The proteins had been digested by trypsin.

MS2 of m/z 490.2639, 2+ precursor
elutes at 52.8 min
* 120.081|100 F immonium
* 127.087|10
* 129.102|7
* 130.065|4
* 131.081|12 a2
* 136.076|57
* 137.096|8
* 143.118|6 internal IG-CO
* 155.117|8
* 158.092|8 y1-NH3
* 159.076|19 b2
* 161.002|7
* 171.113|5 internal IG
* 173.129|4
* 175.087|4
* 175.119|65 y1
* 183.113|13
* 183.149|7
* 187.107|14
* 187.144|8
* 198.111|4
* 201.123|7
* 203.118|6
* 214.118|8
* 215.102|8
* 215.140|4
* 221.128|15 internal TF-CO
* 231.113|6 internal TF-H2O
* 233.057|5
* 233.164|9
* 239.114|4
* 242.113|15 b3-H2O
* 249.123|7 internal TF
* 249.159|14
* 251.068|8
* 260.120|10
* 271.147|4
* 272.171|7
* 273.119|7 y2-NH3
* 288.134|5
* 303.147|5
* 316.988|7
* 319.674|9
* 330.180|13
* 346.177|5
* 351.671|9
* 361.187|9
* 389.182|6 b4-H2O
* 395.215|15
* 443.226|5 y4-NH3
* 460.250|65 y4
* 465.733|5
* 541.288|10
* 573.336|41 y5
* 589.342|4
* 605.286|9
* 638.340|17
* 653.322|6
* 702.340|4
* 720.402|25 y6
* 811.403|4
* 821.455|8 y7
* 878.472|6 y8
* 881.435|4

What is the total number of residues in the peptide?
9 residues in total.

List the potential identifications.
TGTFIGLDR, probability 99%

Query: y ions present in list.
y1, y4, y5, y6, y7 and y8.

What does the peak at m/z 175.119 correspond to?
That peak, m/z 175.119, is y1: the last residue (R), charge 1+.

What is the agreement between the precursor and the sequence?
Calculated m/z: 490.2640; error: -0.2 ppm.